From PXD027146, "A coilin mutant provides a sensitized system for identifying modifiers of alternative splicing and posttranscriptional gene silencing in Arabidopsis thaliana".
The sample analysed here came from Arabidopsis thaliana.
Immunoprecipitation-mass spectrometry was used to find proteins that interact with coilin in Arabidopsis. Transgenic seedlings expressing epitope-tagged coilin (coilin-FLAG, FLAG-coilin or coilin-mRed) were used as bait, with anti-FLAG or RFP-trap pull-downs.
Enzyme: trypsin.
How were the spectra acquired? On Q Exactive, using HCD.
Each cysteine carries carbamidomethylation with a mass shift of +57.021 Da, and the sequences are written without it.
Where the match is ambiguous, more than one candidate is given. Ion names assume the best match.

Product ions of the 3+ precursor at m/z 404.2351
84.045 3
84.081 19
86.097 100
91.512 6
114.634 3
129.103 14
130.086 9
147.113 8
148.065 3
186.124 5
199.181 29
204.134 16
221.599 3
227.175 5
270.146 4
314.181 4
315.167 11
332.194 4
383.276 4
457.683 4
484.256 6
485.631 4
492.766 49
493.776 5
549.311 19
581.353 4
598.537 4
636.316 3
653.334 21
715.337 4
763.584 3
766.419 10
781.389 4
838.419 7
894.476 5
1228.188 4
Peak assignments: {"y_1": 147.11, "y_2": 204.13, "y_3": 332.19, "y_7": 715.34, "y_9^2": 492.77, "y_10^2": 549.31, "b_2": 227.18, "y_1-H2O": 129.10, "y_1-NH3": 130.09, "y_2-H2O": 186.12, "y_3-H2O": 314.18, "y_3-NH3": 315.17, "y_9-NH3^2": 484.26, "a_2": 199.18, "internal-LLR": 383.28, "imm Q-NH3": 84.05, "imm K-NH3": 84.08, "imm L/I": 86.10}
Plausible peptides:
1. LLLRGPNDQGK, 99%
Elemental formula: C52H91N17O16
Calculated monoisotopic mass: 1209.6830 Da
Mass error: +0.4 ppm
Share of listed intensity explained: 76%
Bonds covered: 6 of 10
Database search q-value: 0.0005
Order taken from the database: L3-R4, G5-D8